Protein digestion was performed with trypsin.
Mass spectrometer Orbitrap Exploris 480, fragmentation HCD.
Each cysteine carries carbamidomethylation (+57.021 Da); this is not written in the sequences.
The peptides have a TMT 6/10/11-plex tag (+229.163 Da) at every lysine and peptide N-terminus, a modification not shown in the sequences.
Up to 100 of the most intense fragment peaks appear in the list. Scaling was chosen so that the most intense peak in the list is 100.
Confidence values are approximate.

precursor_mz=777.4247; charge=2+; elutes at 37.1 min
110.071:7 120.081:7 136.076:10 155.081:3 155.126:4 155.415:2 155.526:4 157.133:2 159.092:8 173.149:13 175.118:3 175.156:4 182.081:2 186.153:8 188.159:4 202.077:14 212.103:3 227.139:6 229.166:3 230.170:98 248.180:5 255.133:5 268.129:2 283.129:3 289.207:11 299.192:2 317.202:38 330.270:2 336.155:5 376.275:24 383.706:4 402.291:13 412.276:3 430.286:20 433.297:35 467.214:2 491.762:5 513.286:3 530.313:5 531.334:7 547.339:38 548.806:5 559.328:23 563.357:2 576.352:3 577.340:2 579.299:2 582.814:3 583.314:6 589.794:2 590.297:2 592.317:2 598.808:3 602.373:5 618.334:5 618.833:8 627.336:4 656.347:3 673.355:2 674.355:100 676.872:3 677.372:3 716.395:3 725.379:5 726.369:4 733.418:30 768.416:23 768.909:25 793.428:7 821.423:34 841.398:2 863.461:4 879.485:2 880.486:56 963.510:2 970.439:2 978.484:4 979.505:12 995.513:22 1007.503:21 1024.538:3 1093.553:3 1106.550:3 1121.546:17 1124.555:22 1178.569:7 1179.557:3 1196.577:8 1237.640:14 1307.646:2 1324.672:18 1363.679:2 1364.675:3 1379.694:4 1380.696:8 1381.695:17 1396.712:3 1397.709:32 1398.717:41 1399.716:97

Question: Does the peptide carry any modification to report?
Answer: No, none.

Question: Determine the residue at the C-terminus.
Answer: Lysine (K).

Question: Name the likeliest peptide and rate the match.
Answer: SIEDFWNGK
Estimated probability: 99%
Other candidates: none

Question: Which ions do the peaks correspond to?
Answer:
120.081 Imm-F
159.092 Imm-W
230.170 cleaved tag
289.207 a1
317.202 b1
376.275 y1
402.291 a2
412.276 b2-18
430.286 b2
433.297 y2
530.313 y3-17
531.334 a3
547.339 y3
559.328 b3
656.347 b4-18
674.355 b4
716.395 y4-17
733.418 y4
768.416 precursor-18^2
768.909 precursor-17^2
793.428 a5
821.423 b5
863.461 y5-17
880.486 y5
978.484 y6-17
979.505 a6
995.513 y6
1007.503 b6
1093.553 a7
1106.550 y7-18
1121.546 b7
1124.555 y7
1178.569 b8
1237.640 y8

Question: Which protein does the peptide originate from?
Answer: DUF1015 domain-containing protein (EG352_01605, A0AAD1DUU0, Chryseobacterium indologenes), residues 106 to 114 (other genes whose proteins hold it: 4).